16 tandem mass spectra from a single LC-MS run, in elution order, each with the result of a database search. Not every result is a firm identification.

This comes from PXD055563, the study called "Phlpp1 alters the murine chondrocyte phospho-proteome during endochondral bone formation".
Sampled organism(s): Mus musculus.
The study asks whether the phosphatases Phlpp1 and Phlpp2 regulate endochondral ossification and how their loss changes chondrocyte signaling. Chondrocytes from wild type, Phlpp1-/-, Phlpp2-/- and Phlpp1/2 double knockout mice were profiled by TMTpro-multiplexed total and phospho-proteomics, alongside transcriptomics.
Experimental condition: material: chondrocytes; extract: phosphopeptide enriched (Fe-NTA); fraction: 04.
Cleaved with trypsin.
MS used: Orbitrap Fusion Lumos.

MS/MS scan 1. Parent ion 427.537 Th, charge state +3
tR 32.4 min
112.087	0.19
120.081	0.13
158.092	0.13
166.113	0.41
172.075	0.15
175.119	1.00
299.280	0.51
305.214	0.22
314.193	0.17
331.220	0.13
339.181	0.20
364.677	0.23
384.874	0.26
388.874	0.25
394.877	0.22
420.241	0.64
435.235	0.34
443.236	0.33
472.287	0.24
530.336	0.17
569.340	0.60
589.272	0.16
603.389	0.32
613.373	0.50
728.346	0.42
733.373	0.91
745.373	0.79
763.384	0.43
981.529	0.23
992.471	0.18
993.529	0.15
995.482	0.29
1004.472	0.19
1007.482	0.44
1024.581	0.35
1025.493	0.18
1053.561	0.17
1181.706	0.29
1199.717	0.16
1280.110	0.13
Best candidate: (tmtpro)-DSS(ph)FERR, probability 55%; or (tmtpro)-DS(ph)SFERR, probability 40%
These differ only in where the modification sits.
Ion assignments for the leading candidate: 175.119 (y1); 331.220 (y2); 166.113 (y2(2+)); 420.241 (b1); 158.092 (y1-NH3); 314.193 (y2-NH3); 443.236 (y3-NH3); 763.384 (y6-H3PO4); 394.877 (parent-H3PO4(3+)); 112.087 (R-NH3 immonium); 120.081 (F immonium); 305.214 (intact tag)

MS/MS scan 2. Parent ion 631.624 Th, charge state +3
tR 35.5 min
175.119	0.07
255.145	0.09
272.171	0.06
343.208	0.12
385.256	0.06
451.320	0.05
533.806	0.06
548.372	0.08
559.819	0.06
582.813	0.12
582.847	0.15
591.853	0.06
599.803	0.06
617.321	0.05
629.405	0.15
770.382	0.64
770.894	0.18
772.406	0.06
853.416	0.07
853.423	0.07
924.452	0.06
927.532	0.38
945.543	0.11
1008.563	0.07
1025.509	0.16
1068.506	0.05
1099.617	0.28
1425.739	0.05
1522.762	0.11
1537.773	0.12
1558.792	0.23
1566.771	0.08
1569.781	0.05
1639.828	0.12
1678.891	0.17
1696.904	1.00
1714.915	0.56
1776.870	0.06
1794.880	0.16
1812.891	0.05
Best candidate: (tmtpro)-RVS(ph)GSAT(ph)PNSEAPR, probability 80%
Ion assignments: 175.119 (y1); 272.171 (y2); 343.208 (y3); 770.382 (y7); 255.145 (y2-NH3); 853.416 (y8-H3PO4); 1068.506 (y11-H3PO4); 629.405 (b3-H3PO4); 853.423 (b5-H2O); 924.452 (b6-H2O); 1025.509 (b7-H3PO4)

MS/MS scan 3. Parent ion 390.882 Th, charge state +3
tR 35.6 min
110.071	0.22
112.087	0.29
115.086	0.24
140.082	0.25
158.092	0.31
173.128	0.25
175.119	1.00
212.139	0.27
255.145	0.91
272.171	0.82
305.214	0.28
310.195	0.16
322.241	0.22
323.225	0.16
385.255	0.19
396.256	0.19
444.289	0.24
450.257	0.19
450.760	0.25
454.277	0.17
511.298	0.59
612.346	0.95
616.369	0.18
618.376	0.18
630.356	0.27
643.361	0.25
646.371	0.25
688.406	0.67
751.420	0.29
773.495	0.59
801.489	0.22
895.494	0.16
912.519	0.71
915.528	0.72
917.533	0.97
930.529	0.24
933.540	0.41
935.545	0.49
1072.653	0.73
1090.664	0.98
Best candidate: (tmtpro)-RTGS(ph)LPR, probability 99%
Ion assignments: 175.119 (y1); 272.171 (y2); 385.255 (y3); 310.195 (b3(2+)); 158.092 (y1-NH3); 255.145 (y2-NH3); 454.277 (y4-H3PO4); 511.298 (y5-H3PO4); 612.346 (y6-H3PO4); 688.406 (b4-H3PO4); 801.489 (b5-H3PO4); 112.087 (R-NH3 immonium); 305.214 (intact tag)

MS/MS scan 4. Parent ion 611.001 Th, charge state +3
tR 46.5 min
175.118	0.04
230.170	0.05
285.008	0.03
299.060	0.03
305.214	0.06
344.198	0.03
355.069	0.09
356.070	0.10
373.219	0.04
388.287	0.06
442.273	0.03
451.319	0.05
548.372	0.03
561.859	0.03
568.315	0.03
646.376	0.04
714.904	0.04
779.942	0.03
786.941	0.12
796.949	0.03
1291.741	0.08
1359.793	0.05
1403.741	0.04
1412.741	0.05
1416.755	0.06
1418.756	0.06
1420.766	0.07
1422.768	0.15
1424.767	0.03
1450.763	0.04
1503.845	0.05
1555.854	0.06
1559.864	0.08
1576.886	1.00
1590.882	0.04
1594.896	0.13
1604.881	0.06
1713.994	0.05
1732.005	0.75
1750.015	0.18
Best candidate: (tmtpro)-HGS(ph)FVNK(tmtpro)PTR, probability 85%
Ion assignments: 175.118 (y1); 373.219 (y3); 442.273 (b1); 1555.854 (b8); 1291.741 (y9-H3PO4); 646.376 (y9-H3PO4(2+)); 568.315 (b3-H3PO4); 779.942 (b9-H3PO4(2+)); 305.214 (intact tag)

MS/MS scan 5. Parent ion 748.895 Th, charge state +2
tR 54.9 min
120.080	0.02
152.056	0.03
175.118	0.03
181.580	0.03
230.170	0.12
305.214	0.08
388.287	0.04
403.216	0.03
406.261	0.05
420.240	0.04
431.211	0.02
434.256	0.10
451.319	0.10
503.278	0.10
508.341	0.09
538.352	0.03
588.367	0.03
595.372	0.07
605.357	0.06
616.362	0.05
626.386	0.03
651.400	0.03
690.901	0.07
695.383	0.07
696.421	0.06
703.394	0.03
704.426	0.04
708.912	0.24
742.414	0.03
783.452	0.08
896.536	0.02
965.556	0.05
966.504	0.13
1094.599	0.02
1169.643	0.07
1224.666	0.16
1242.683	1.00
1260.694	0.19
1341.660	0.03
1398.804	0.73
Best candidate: (tmtpro)-ES(ph)LSTSGK(tmtpro), probability 99%
Ion assignments: 451.319 (y1); 508.341 (y2); 595.372 (y3); 696.421 (y4); 783.452 (y5); 896.536 (y6); 434.256 (b1); 965.556 (y7-H3PO4); 503.278 (b2-H3PO4); 616.362 (b3-H3PO4); 703.394 (b4-H3PO4); 406.261 (a1); 305.214 (intact tag)

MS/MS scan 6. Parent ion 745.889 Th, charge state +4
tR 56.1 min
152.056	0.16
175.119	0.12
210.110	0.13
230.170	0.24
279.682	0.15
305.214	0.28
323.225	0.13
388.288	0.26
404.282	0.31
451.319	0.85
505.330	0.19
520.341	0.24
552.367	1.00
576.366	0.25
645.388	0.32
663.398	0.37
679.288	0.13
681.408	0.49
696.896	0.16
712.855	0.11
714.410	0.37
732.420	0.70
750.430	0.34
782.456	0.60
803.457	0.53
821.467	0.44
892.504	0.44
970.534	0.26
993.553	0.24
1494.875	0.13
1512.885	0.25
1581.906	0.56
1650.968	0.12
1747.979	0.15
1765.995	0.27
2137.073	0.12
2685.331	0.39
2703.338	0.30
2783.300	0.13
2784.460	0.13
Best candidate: (tmtpro)-VTASSAATSK(tmtpro)S(ph)PSM(ox)STTETK(tmtpro), probability 60%; or (tmtpro)-VTASSAATSK(tmtpro)SPS(ph)M(ox)STTETK(tmtpro), probability 35%
These differ only in where the modification sits.
Ion assignments for the leading candidate: 451.319 (y1); 552.367 (y2); 681.408 (y3); 782.456 (y4); 970.534 (y6); 404.282 (b1); 505.330 (b2); 576.366 (b3); 663.398 (b4); 750.430 (b5); 821.467 (b6); 892.504 (b7); 993.553 (b8); 1512.885 (b10); 645.388 (b4-H2O); 732.420 (b5-H2O); 803.457 (b6-H2O); 1494.875 (b10-H2O); 1581.906 (b11-H3PO4); 1765.995 (b13-H3PO4); 520.341 (internal-SK(tmtpro)); 305.214 (intact tag)

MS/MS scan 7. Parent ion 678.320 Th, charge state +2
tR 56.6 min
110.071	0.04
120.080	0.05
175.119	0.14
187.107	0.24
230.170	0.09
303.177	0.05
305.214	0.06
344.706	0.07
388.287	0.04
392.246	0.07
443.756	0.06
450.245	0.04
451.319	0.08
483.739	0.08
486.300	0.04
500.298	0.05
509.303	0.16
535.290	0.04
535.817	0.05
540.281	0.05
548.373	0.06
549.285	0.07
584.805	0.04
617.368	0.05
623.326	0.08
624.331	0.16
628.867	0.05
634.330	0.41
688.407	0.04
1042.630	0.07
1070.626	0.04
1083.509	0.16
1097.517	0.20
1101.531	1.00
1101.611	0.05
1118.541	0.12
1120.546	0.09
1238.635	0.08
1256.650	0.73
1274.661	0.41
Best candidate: (tmtpro)-SYS(ph)PSFQR, probability 98%
Ion assignments: 175.119 (y1); 303.177 (y2); 450.245 (y3); 634.330 (y5); 392.246 (b1); 624.331 (b3-H3PO4); 120.080 (F immonium); 305.214 (intact tag)

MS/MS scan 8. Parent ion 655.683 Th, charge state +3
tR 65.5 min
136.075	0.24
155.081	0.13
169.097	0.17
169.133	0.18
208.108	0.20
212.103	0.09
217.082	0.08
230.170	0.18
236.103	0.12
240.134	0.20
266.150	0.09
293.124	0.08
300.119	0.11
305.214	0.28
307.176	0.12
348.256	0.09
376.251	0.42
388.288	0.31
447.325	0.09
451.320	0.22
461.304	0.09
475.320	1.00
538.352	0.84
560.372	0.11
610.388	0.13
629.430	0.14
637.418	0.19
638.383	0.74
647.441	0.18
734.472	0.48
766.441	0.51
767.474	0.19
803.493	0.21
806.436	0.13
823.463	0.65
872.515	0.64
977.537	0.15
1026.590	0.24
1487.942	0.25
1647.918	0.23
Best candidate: (tmtpro)-AVYQGPGSS(ph)PVK(tmtpro)S, probability 90%; or (tmtpro)-AVYQGPGS(ph)SPVK(tmtpro)S, probability 5%
These differ only in where the modification sits.
Ion assignments for the leading candidate: 538.352 (y2); 637.418 (y3); 734.472 (y4); 376.251 (b1); 475.320 (b2); 638.383 (b3); 766.441 (b4); 823.463 (b5); 977.537 (b7); 803.493 (y5-H3PO4); 806.436 (b5-NH3); 348.256 (a1); 447.325 (a2); 610.388 (a3); 155.081 (internal-GP); 212.103 (internal-GPG); 629.430 (internal-PVK(tmtpro)); 136.075 (Y immonium); 305.214 (intact tag)

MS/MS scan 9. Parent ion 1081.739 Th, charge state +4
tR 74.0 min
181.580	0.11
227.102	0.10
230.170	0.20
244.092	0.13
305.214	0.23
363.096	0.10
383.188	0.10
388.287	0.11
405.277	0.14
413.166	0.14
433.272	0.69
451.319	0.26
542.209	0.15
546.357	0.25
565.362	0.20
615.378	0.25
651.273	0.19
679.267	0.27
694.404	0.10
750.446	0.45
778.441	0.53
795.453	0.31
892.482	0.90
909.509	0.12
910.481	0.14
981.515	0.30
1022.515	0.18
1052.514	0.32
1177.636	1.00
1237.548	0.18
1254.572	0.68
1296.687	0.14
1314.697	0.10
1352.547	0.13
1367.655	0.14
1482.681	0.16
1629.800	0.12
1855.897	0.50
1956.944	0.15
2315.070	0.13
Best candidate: (tmtpro)-QIS(ph)YNC(cam)SDLDQSNVTEETPEGEEHPVADTENK(tmtpro), probability 99%
Ion assignments: 451.319 (y1); 565.362 (y2); 694.404 (y3); 795.453 (y4); 910.481 (y5); 981.515 (y6); 1177.636 (y8); 1314.697 (y9); 1629.800 (y12); 1855.897 (y14); 1956.944 (y15); 433.272 (b1); 546.357 (b2); 1352.547 (b8); 1296.687 (y9-H2O); 615.378 (b3-H3PO4); 778.441 (b4-H3PO4); 892.482 (b5-H3PO4); 1052.514 (b6-H3PO4); 1254.572 (b8-H3PO4); 1367.655 (b9-H3PO4); 1482.681 (b10-H3PO4); 405.277 (a1); 227.102 (internal-PE); 244.092 (internal-DQ); 363.096 (internal-C(cam)SD); 413.166 (internal-PEGE); 542.209 (internal-PEGEE); 679.267 (internal-PEGEEH); 305.214 (intact tag)

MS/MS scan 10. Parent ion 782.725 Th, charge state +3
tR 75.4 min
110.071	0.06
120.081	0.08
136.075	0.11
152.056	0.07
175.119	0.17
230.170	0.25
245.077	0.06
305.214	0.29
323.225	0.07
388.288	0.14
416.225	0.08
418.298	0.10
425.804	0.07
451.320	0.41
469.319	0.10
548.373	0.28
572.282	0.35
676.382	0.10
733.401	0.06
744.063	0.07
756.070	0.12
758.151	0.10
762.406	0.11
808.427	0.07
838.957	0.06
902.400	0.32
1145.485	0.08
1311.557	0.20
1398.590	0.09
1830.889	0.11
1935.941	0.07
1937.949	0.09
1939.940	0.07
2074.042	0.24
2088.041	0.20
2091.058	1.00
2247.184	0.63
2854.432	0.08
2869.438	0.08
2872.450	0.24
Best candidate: (tmtpro)-LK(tmtpro)SPS(ph)QDNTDSYFR, probability 98%
Ion assignments: 175.119 (y1); 572.282 (y4); 902.400 (y7); 1145.485 (y9); 418.298 (b1); 425.804 (b2(2+)); 469.319 (b3(2+)); 1311.557 (y11-H3PO4); 1398.590 (y12-H3PO4); 1830.889 (y13-H3PO4); 838.957 (b10-H3PO4(2+)); 120.081 (F immonium); 136.075 (Y immonium); 305.214 (intact tag)

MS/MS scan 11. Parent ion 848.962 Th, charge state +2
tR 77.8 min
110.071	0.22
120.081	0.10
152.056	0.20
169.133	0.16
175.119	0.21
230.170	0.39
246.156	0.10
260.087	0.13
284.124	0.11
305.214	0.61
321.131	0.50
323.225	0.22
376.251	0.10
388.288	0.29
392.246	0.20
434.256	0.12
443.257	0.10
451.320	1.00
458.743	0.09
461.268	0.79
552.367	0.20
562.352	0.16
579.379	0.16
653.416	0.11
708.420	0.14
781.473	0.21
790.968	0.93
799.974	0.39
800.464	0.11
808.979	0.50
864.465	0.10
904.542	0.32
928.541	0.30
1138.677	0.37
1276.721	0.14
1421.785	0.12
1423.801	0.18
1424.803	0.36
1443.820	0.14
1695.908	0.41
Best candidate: (tmtpro)-SS(ph)PIFQTTK(tmtpro), probability 99%
Ion assignments: 451.320 (y1); 552.367 (y2); 653.416 (y3); 781.473 (y4); 928.541 (y5); 1138.677 (y7); 392.246 (b1); 461.268 (b2-H3PO4); 799.974 (parent-H3PO4(2+)); 120.081 (F immonium); 305.214 (intact tag)

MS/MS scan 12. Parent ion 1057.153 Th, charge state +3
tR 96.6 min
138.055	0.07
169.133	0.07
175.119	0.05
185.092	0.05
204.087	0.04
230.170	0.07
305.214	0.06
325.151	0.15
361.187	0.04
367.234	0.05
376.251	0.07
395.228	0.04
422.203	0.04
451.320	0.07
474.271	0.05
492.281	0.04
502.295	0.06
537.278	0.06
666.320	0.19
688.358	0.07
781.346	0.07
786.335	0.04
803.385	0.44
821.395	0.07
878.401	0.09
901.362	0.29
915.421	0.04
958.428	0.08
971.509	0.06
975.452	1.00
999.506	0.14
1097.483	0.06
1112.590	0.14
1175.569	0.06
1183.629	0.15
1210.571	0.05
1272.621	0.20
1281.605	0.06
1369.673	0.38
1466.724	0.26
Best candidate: (tmtpro)-AGS(ph)GEDPVLAPSGT(ph)PPPSIPPDETFGGR, probability 65%; or (tmtpro)-AGS(ph)GEDPVLAPS(ph)GTPPPSIPPDETFGGR, probability 35%
These differ only in where the modification sits.
Ion assignments for the leading candidate: 175.119 (y1); 537.278 (y5); 666.320 (y6); 781.346 (y7); 878.401 (y8); 975.452 (y9); 1175.569 (y11); 1272.621 (y12); 1369.673 (y13); 1466.724 (y14); 376.251 (b1); 786.335 (b5); 901.362 (b6); 1097.483 (b8); 1210.571 (b9); 1281.605 (b10); 325.151 (y6-NH3(2+)); 958.428 (y9-NH3); 502.295 (b3-H3PO4); 688.358 (b5-H3PO4); 803.385 (b6-H3PO4); 999.506 (b8-H3PO4); 1112.590 (b9-H3PO4); 1183.629 (b10-H3PO4); 185.092 (internal-PS); 395.228 (internal-PPSI); 492.281 (internal-PPPSI); 305.214 (intact tag)

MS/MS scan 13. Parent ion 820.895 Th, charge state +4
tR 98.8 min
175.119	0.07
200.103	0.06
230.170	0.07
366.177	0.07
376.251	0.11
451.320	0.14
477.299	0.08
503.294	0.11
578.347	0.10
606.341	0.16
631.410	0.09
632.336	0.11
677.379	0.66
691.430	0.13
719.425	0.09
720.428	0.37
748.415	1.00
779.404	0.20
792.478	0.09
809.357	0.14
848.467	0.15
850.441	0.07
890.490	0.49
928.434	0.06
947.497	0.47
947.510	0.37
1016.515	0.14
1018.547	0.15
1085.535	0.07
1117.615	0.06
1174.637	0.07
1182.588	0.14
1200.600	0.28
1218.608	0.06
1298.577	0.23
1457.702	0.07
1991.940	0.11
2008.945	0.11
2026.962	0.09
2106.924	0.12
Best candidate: (tmtpro)-ETAAAAAGAVGPPGNWGAEPSS(ph)PAFEQLSR, probability 98%
Ion assignments: 175.119 (y1); 503.294 (y4); 632.336 (y5); 779.404 (y6); 850.441 (y7); 947.497 (y8); 1298.577 (y11); 2106.924 (y19); 606.341 (b3); 677.379 (b4); 748.415 (b5); 890.490 (b7); 947.510 (b8); 1018.547 (b9); 1117.615 (b10); 1174.637 (b11); 1016.515 (y9-H3PO4); 1200.600 (y11-H3PO4); 1457.702 (y14-H3PO4); 2008.945 (y19-H3PO4); 578.347 (a3); 200.103 (internal-AAG); 366.177 (internal-PPGN)

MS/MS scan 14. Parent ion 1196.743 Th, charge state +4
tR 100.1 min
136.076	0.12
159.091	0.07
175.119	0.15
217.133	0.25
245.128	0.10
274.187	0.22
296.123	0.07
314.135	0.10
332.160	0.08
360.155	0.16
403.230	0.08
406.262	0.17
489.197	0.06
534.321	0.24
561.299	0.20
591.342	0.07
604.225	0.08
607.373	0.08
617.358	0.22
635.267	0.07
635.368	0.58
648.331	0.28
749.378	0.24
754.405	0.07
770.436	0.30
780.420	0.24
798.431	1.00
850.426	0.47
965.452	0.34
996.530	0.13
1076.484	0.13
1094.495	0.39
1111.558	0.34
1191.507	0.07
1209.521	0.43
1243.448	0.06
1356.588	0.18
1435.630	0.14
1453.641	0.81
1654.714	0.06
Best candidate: (tmtpro)-TQTYPTDWS(ph)DDESNNPFSSTDANGDSNPFDEDTTSGTEVR, probability 25%; or (tmtpro)-TQTYPTDWSDDESNNPFS(ph)STDANGDSNPFDEDTTSGTEVR, probability 20%; or (tmtpro)-TQTYPTDWSDDESNNPFSS(ph)TDANGDSNPFDEDTTSGTEVR, probability 20%; or (tmtpro)-TQTYPTDWSDDES(ph)NNPFSSTDANGDSNPFDEDTTSGTEVR, probability 15%
These differ only in where the modification sits.
Ion assignments for the leading candidate: 175.119 (y1); 274.187 (y2); 403.230 (y3); 561.299 (y5); 648.331 (y6); 749.378 (y7); 850.426 (y8); 965.452 (y9); 1094.495 (y10); 1209.521 (y11); 1356.588 (y12); 1453.641 (y13); 1654.714 (y15); 406.262 (b1); 534.321 (b2); 635.368 (b3); 798.431 (b4); 996.530 (b6); 1111.558 (b7); 1076.484 (y10-H2O); 1191.507 (y11-H2O); 1435.630 (y13-H2O); 617.358 (b3-H2O); 780.420 (b4-H2O); 607.373 (a3); 770.436 (a4); 217.133 (internal-PF-CO); 245.128 (internal-PF); 296.123 (internal-PTD-H2O); 314.135 (internal-PTD); 332.160 (internal-PFS); 360.155 (internal-PFD); 489.197 (internal-PFDE); 604.225 (internal-PFDED); 635.267 (internal-PFSSTD); 136.076 (Y immonium); 159.091 (W immonium)

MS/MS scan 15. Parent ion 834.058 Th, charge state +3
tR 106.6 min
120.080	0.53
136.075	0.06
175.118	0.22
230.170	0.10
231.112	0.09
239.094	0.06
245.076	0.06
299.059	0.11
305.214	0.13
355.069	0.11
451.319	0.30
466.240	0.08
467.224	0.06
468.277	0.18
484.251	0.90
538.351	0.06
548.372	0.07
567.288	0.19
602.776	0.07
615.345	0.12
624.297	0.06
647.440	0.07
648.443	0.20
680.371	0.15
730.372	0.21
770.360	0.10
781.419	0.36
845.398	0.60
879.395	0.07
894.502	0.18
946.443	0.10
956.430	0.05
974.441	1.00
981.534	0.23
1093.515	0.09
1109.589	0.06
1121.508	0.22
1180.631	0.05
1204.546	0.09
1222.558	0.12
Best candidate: (tmtpro)-YFDDEFTAQSITIT(ph)PPDR, probability 99%
Ion assignments: 175.118 (y1); 484.251 (y4); 879.395 (y7); 468.277 (b1); 615.345 (b2); 730.372 (b3); 845.398 (b4); 974.441 (b5); 1121.508 (b6); 1222.558 (b7); 466.240 (y4-H2O); 467.224 (y4-NH3); 567.288 (y5-H3PO4); 680.371 (y6-H3PO4); 781.419 (y7-H3PO4); 894.502 (y8-H3PO4); 981.534 (y9-H3PO4); 1109.589 (y10-H3PO4); 1180.631 (y11-H3PO4); 956.430 (b5-H2O); 1204.546 (b7-H2O); 946.443 (a5); 1093.515 (a6); 245.076 (internal-DE); 120.080 (F immonium); 136.075 (Y immonium); 305.214 (intact tag)

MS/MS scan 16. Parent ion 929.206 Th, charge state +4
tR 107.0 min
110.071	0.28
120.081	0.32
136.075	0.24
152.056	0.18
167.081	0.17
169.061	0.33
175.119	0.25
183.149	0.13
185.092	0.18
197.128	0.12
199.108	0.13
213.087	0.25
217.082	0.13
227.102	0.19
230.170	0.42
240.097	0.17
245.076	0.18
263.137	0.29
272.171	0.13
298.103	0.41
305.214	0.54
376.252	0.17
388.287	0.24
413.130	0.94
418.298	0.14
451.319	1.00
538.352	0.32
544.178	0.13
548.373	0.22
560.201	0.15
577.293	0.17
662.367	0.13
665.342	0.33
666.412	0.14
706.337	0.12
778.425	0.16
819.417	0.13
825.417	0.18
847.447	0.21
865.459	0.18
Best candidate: (tmtpro)-ASSDLSIASSEEDK(tmtpro)LS(ph)QNAC(cam)ILESVSER, probability 30%; or (tmtpro)-ASSDLSIAS(ph)SEEDK(tmtpro)LSQNAC(cam)ILESVSER, probability 30%; or (tmtpro)-ASSDLSIASS(ph)EEDK(tmtpro)LSQNAC(cam)ILESVSER, probability 25%
These differ only in where the modification sits.
Ion assignments for the leading candidate: 175.119 (y1); 577.293 (y5); 706.337 (y6); 819.417 (y7); 376.252 (b1); 665.342 (b4); 778.425 (b5); 865.459 (b6); 847.447 (b6-H2O); 305.214 (intact tag)